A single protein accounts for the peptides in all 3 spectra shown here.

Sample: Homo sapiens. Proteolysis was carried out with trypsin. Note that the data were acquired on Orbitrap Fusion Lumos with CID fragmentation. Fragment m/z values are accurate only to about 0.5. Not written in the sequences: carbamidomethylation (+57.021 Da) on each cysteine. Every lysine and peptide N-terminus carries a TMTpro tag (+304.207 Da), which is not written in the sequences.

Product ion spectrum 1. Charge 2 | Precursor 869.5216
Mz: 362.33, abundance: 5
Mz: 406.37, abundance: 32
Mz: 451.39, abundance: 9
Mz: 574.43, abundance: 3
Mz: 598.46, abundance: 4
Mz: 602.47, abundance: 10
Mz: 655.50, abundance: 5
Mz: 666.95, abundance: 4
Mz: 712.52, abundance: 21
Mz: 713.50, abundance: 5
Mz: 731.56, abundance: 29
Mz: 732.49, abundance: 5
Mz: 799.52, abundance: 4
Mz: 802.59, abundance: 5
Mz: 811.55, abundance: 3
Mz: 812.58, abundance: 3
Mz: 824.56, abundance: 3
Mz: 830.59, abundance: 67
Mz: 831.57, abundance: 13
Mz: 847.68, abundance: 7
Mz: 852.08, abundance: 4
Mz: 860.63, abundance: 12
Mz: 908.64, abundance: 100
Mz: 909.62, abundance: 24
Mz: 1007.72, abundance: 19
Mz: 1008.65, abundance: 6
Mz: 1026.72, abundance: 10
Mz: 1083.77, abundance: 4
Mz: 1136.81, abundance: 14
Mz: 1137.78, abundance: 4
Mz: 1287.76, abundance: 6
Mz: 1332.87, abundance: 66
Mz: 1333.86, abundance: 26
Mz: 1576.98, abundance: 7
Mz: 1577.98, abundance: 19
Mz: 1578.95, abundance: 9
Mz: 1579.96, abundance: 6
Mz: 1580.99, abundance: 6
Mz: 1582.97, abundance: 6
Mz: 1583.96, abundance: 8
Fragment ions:
ion	m/z
y1	451.39
y2	598.46
y3	655.50
y4	712.52
y5	811.55
y6	908.64
y7	1007.72
y8	1136.81
y10	1332.87
y10++	666.95
b1	406.37
b3	602.47
b4	731.56
b5	830.59
b7	1026.72
b8	1083.77
b10	1287.76
b5-H2O	812.58
a3	574.43
a5	802.59
precursor-H2O++	860.63
b4 13C	732.49
b5 13C	831.57
y8 13C	1137.78
y10 13C	1333.86
Possible identities:
  TPVEVPVGGFK	0.99

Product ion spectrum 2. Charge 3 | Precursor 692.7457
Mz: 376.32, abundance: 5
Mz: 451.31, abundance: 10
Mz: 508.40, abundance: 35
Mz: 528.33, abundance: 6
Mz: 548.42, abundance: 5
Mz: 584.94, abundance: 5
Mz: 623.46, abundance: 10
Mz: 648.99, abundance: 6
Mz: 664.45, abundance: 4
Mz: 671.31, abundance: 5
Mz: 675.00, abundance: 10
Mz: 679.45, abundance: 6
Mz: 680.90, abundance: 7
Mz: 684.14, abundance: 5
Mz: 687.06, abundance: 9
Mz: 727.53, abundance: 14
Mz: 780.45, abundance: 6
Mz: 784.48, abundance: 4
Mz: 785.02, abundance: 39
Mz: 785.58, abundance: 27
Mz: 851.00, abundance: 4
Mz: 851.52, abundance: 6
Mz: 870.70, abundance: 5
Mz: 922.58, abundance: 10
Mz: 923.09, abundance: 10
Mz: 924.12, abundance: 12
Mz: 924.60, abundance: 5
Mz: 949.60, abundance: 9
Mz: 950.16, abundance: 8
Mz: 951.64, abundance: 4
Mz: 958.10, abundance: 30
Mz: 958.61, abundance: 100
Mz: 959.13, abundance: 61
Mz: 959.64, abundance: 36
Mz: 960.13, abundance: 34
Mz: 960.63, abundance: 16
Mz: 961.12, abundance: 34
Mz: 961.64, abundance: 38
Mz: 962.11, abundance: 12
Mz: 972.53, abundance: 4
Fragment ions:
ion	m/z
y1	451.31
y2	508.40
y4++	528.33
y5++	584.94
y6++	648.99
y9++	851.00
b1	376.32
b4	780.45
b7++	727.53
b8++	785.02
y3 or a3	623.46
precursor-H2O+++	687.06
Possible identities:
  AQFEQLKDGK	0.99

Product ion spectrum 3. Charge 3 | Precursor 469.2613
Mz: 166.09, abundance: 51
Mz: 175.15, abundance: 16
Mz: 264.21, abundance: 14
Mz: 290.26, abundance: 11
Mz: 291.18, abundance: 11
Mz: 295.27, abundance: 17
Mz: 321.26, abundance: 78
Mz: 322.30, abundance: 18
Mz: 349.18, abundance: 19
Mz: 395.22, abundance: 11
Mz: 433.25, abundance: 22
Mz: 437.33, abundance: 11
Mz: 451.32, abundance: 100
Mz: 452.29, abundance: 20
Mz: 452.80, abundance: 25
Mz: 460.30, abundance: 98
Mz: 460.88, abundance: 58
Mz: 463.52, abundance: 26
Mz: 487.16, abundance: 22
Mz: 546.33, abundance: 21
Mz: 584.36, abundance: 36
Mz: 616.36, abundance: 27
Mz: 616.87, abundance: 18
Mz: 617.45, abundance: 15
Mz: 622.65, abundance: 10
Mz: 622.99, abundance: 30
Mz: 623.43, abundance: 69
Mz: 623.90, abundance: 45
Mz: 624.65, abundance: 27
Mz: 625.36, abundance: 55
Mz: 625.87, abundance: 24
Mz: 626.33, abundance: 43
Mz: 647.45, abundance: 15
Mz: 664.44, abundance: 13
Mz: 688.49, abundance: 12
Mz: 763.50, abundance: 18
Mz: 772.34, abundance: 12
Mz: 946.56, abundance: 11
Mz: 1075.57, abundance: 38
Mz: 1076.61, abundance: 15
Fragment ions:
ion	m/z
y1	175.15
y2++	166.09
y3	460.30
y4++	295.27
y6++	395.22
y8++	487.16
b1	433.25
b2	546.33
b4	688.49
b6	946.56
b7	1075.57
b8++	616.36
y6-NH3	772.34
precursor-H2O+++	463.52
b7 13C	1076.61
Possible identities:
  QLAAEEERR	0.99

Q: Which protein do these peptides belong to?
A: Plectin (PLEC, Q15149).